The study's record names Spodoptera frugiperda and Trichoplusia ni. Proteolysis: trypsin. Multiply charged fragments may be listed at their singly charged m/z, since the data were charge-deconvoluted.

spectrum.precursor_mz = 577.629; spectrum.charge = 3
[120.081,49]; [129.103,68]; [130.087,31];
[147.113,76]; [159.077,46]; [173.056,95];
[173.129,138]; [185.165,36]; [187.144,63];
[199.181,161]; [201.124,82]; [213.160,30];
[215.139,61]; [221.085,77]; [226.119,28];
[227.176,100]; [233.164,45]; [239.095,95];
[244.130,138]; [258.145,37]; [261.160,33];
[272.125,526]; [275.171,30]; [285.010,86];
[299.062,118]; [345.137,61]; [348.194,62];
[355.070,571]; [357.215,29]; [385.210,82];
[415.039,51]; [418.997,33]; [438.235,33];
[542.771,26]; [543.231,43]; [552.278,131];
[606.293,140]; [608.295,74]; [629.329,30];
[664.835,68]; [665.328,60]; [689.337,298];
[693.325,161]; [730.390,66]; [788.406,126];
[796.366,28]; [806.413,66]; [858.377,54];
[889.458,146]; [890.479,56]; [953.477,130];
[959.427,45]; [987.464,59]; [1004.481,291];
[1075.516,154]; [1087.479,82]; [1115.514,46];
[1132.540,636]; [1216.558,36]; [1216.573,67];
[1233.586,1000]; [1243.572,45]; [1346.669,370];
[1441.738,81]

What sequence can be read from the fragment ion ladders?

The precursor is at m/z 577.629, its charge is 3+, and its neutral mass is 1729.865 Da.

Take water plus a proton (19.018) as the start and read the y series from the C-terminus:
y1 147.113: +128.095 = K
y2 275.171: +128.058 = Q
y3 438.235: +163.064 = Y
y4 552.278: +114.043 = N
y5 689.337: +137.059 = H
y6 788.406: +99.069 = V
y7 889.458: +101.052 = T
y8 1004.481: +115.023 = D
y9 1075.516: +71.035 = A
y10 1132.540: +57.024 = G
y11 1233.586: +101.046 = T
y12 1346.669: +113.083 = L/I
Last y ion to MH+: 384.20 = a gap, left open

Reading from the N-terminal end, the b series starts at a proton (1.007):
b2 173.056: +172.049 = a gap, perhaps D + G
b3 272.125: +99.069 = V
b4 385.210: +113.085 = L/I

These singly charged ions give only part of the sequence: [172.049]VLLTGADTVHNYQK. L is written for L/I.

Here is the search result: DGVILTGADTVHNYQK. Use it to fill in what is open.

172.049 Da is DG, whose residues add up to 172.048.
Calculated mass 1729.864 Da; observed 1729.865 Da.

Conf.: almost certain, 99%
Peak labels: 129.10 = y1-H2O | 130.09 = y1-NH3 | 147.11 = y1 | 159.08 = TG internal | 173.06 = b2 | 173.13 = TV-CO internal | 185.17 = VI-CO internal | 187.14 = LT-CO internal | 199.18 = IL-CO internal | 201.12 = TV internal | 213.16 = VI internal | 215.14 = LT internal | 227.18 = IL internal | 244.13 = a3 | 258.15 = y2-NH3 | 272.13 = b3 | 275.17 = y2 | 357.22 = a4 | 385.21 = b4 | 438.24 = y3 | 543.23 = HNYQ internal | 552.28 = y4 | 608.30 = y11-H2O 2+ | 664.84 = y12-H2O 2+ | 665.33 = y12-NH3 2+ | 689.34 = y5 | 788.41 = y6 | 889.46 = y7 | 1004.48 = y8 | 1075.52 = y9 | 1115.51 = y10-NH3 | 1132.54 = y10 | 1216.56 = y11-NH3 | 1233.59 = y11 | 1346.67 = y12 | 1441.74 = y13-H2O